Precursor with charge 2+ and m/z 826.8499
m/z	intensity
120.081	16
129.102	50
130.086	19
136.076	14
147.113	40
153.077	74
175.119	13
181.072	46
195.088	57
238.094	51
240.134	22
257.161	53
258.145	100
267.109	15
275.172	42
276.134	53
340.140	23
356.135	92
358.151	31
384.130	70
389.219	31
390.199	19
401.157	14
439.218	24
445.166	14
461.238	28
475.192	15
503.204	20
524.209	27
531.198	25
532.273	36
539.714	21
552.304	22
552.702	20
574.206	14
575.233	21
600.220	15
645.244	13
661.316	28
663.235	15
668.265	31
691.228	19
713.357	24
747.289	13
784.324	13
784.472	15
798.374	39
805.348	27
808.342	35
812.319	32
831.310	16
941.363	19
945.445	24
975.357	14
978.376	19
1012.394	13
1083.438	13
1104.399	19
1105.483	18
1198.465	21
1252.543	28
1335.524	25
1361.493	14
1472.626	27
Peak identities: 147.113 y1; 275.172 y2; 390.199 y3; 461.238 y4; 532.273 y5; 661.316 y6; 798.374 y7; 945.445 y8; 1105.483 y9; 1252.543 y10; 1472.626 y12; 181.072 b1; 238.094 b2; 401.157 b3; 129.102 y1-H2O; 130.086 y1-NH3; 257.161 y2-H2O; 258.145 y2-NH3; 153.077 a1; 445.166 int C(cam)FH; 574.206 int C(cam)FHE; 120.081 immonium F; 136.076 immonium Y
Interpretation: (carb)-HGYFC(cam)FHEAADQK (confidence 99%)
Molecular formula: C73H97N21O22S; Calculated mass: 1651.6838 Da; Protein's organism: Homo sapiens; Observed mass: 1651.685 Da

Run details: The sample analysed here came from Homo sapiens. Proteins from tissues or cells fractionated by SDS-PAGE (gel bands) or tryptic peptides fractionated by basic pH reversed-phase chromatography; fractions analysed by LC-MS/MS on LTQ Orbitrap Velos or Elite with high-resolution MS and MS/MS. Recorded for this sample: clinical group: histologically normal; time: adult; material: monocytes; extract: basic reversed-phase peptide fractionation; method: basic reversed-phase fractionation, LTQ Orbitrap Elite; fraction: 07. The proteins underwent trypsin digestion. Fragmentation type: HCD.